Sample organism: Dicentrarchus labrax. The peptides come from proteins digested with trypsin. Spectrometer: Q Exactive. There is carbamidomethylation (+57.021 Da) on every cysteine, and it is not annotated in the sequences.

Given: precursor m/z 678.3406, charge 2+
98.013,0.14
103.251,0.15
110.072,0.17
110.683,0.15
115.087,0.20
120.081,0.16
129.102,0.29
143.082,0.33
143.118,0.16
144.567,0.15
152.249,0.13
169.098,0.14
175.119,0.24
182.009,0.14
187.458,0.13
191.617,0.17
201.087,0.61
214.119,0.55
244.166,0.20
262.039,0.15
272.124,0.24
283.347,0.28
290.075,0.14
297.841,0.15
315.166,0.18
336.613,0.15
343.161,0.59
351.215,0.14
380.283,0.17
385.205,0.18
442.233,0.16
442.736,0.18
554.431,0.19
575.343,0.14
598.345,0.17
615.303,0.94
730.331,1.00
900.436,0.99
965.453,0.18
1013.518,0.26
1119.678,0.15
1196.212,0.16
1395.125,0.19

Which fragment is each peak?
175.119: y1 | 615.303: y5 | 730.331: y6 | 900.436: y8 | 1013.518: y9 | 143.082: b2 | 214.119: b3 | 343.161: b4 | 115.087: a2 | 315.166: a4 | 201.087: int. AE | 272.124: int. AAE | 110.072: imm(H)

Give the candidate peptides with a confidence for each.
AAAEIGIN(+0.98)ATHMR (prob. 99%)

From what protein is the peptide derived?
C-1-tetrahydrofolate synthase, cytoplasmic (A0A8C4EHT1), residues 96 to 108; number of other genes with the same peptide: 6.